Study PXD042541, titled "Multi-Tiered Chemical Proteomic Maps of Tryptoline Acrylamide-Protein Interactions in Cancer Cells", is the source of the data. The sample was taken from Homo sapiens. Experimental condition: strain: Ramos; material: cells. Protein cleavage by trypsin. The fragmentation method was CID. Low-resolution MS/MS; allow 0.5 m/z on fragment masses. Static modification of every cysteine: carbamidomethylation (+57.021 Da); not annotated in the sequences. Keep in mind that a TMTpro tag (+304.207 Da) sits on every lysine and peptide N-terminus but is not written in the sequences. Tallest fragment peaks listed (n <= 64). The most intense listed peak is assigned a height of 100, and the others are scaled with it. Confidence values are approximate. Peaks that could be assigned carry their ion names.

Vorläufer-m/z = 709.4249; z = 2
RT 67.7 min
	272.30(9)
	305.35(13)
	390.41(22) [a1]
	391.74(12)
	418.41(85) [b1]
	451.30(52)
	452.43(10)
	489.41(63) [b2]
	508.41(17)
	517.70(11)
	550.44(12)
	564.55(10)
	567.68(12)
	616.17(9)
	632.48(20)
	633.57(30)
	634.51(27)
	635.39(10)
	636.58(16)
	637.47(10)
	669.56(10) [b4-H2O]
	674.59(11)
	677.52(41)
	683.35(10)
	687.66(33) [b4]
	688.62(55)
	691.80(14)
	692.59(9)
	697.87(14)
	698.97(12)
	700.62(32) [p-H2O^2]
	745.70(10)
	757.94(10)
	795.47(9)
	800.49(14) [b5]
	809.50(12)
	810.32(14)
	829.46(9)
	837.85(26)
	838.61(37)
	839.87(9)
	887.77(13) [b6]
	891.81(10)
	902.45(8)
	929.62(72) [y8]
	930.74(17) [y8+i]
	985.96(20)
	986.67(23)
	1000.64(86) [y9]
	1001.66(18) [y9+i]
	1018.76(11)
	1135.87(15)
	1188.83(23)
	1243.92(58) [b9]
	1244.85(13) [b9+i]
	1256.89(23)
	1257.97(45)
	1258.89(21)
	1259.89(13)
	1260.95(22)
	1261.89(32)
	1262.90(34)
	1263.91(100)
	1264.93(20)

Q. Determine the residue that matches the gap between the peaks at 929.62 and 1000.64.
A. gap=71.02; residue=alanine (A); residue mass=71.04

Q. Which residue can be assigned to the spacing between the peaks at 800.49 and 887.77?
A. Gap of 87.28 observed, consistent with residue mass 87.03 for serine (S).

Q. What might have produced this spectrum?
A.
1. LAPTLSQLDR | 98%

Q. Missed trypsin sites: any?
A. There are none.

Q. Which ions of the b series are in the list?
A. b1, b2, b4, b5, b6 and b9.

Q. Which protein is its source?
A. Activating signal cointegrator 1 complex subunit 2 (ASCC2, Q9H1I8), residues 510 to 519.

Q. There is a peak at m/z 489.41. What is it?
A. m/z 489.41 represents b2, namely the first 2 residues (LA), charge 1+.